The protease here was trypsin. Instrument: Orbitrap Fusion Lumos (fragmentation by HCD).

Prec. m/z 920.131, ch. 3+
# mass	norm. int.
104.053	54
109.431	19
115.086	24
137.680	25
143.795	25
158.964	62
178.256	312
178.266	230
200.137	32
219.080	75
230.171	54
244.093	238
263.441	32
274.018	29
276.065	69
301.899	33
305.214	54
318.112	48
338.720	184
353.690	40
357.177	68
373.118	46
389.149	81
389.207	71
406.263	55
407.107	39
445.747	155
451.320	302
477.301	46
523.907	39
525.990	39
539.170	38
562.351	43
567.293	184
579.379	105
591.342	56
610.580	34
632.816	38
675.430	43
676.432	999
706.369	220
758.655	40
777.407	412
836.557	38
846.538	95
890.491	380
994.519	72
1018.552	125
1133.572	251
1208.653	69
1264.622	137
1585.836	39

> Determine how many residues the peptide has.
Residue count: 19.

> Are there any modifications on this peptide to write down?
Yes. Present: a TMTpro tag on the N-terminus, carbamidomethylation on C11 and a TMTpro tag on K19.

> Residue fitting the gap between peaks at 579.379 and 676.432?
Taking the difference yields 97.053, in agreement with proline (P), residue mass 97.053.

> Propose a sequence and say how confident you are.
(tmtpro)-TANDAIQDMLC(cam)DMEGLPQK(tmtpro)
Reliability: high

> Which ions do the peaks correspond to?
676.432: y3, 777.407: b5, 890.491: b6, 451.320: y1, 1133.572: b8, 244.093: int. QD, 706.369: b4, 338.720: y3++, 1264.622: b9, 1018.552: b7, 579.379: y2, 846.538: y5, 389.149: int. LC(cam)D, 276.065: int. C(cam)D, 357.177: int. IQD, 591.342: b3, 406.263: b1, 104.053: imm M, 305.214: tag ion, 318.112: int. MEG, 477.301: b2, 562.351: y2-NH3, 407.107: int. C(cam)DM

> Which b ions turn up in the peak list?
b1, b2, b3, b4, b5, b6, b7, b8 and b9.

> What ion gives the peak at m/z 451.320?
Peak at m/z 451.320, assigned y1: the last residue (K), charge 1+.

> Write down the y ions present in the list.
y1, y2, y3 and y5.